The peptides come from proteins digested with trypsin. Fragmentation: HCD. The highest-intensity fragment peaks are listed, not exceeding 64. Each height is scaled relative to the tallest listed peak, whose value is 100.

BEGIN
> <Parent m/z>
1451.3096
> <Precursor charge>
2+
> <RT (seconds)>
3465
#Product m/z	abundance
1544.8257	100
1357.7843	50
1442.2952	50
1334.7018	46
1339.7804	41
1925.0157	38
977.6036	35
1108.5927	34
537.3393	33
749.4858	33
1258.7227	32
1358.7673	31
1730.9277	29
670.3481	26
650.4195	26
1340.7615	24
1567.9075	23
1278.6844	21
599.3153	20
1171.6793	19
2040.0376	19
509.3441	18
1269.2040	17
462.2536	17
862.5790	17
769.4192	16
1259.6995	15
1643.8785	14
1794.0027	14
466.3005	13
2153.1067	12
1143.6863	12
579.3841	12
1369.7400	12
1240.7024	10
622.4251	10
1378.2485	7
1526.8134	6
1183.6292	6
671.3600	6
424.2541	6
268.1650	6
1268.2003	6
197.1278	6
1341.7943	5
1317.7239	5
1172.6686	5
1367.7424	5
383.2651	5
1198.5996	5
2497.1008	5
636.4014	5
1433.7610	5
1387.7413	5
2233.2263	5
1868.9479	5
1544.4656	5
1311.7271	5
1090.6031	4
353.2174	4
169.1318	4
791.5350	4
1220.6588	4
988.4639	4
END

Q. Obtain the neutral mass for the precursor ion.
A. Evaluating 2 × (m/z − 1.00728) gives 2900.605 Da.

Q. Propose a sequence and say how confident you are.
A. APVVGILVLDGHSVPLPEPLEVAHDLSK
How sure: very strong

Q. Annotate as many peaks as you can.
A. int. PV-CO at 169.13, int. PV at 197.13, b3 at 268.17, int. PVVG at 353.22, int. VGIL at 383.27, b5 at 424.25, y4 at 462.25, int. PVVGI at 466.30, a6 at 509.34, b6 at 537.34, int. PVVGIL at 579.38, y5 at 599.32, a7 at 622.43, b7 at 650.42, y6 at 670.35, b8 at 749.49, y7 at 769.42, b9 at 862.58, b10 at 977.60, y10-H2O at 1090.60, y10 at 1108.59, a12 at 1143.69, b12 at 1171.68, b13-H2O at 1240.70, b13 at 1258.72, y24-NH3++ at 1259.70, y24++ at 1268.20, b25-H2O++ at 1269.20, y25++ at 1317.72, y12 at 1334.70, b14-H2O at 1339.78, b14 at 1357.78, y26-NH3++ at 1358.77, b27++ at 1378.25, precursor-H2O++ at 1442.30, y14-H2O at 1526.81, y14 at 1544.83, b16 at 1567.91, y15 at 1643.88, y16 at 1730.93, b18 at 1794.00, y18 at 1925.02, y19 at 2040.04, y20 at 2153.11

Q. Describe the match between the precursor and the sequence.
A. Using the theoretical m/z of 1451.3078, one obtains an error of +1.2 ppm.

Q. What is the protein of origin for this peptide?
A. LLGL scribble cell polarity complex component 2 (LLGL2, Q6P1M3), residues 774 to 801.

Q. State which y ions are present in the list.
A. y4, y5, y6, y7, y10, y12, y14, y15, y16, y18, y19, y20, y24 and y25.

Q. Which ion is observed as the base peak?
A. The ion y14 accounts for m/z 1544.8257: the last 14 residues (PLPEPLEVAHDLSK), charge 1+.